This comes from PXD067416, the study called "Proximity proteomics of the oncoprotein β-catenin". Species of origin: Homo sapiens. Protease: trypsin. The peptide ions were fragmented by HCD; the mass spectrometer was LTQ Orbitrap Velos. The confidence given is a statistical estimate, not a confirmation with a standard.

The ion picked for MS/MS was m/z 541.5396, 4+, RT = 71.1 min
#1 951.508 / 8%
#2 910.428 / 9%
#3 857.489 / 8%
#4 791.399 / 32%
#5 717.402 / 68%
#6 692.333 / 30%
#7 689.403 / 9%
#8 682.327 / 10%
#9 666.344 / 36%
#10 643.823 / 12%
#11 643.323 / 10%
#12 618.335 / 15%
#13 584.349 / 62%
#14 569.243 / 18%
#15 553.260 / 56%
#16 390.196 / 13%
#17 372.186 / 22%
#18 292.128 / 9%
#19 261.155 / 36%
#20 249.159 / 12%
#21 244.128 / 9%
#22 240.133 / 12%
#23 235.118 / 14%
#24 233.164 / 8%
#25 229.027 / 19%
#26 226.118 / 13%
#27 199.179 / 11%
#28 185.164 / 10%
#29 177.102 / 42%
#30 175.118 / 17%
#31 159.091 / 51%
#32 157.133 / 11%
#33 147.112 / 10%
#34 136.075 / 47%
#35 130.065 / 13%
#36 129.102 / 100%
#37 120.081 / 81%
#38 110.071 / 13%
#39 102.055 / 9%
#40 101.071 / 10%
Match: NRFSLVPHNYGLVLYENK (firm)
Mods: none; Matched intensity: 61%; Precursor neutral mass: 2162.129 Da
What each peak is:
mz,ion
102.055,imm E
110.071,imm H
120.081,imm F
129.102,y1-H2O
136.075,imm Y
147.112,y1
235.118,int. PH
244.128,y2-NH3
261.155,y2
372.186,y3-H2O
390.196,y3
553.260,y4
569.243,int. PHNYG
618.335,b5
643.323,b11(2+)
643.823,b11(2+) 13C
666.344,y5
682.327,int. PHNYGL
689.403,a6
717.402,b6
951.508,b8